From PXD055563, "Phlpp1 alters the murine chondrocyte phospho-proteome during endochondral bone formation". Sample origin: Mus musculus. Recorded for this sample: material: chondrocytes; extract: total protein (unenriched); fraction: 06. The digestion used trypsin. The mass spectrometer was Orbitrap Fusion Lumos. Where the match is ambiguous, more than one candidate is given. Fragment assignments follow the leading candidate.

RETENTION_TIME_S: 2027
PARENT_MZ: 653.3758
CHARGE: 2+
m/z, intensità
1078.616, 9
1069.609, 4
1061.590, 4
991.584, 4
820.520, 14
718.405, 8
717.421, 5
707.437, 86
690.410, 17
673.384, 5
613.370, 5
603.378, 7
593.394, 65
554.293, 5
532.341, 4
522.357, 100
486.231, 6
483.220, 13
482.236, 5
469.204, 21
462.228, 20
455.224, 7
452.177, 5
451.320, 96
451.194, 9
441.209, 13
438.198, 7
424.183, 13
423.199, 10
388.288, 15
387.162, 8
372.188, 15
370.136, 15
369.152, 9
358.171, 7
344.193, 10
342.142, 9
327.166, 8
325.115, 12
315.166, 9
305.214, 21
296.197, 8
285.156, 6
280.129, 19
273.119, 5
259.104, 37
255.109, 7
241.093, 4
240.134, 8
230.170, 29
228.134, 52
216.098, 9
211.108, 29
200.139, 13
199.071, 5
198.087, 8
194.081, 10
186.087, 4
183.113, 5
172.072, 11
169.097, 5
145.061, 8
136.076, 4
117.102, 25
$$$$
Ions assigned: 451.320 y_1 +K(tmtpro), 522.357 y_2 +A, 593.394 y_3 +A, 707.437 y_4 +N, 820.520 y_5 +I, 991.584 y_7 +GN, 1078.616 y_8 +S, 228.134 b_2 +VQ, 315.166 b_3 +S, 372.188 b_4 +G, 486.231 b_5 +N, 690.410 y_4-NH3, 1061.590 y_8-NH3, 211.108 b_2-NH3, 469.204 b_5-NH3, 200.139 a_2, 344.193 a_4, 145.061 int SG, 172.072 int GN, 186.087 int NA, 198.087 int QS-H2O, 216.098 int QS, 241.093 int SGN-H2O, 255.109 int QSG-H2O, 259.104 int SGN, 273.119 int QSG, 285.156 int GNI, 387.162 int QSGN, 305.214 tag ion
Proposed peptide: VQSGNINAAK(tmtpro)
Certainty: 99%
PTMs: a TMTpro tag on K10
Monoisotopic mass: 1304.7373 Da
Error: -0.2 ppm
Bonds covered: 8 of 9
Measured neutral mass: 1304.737 Da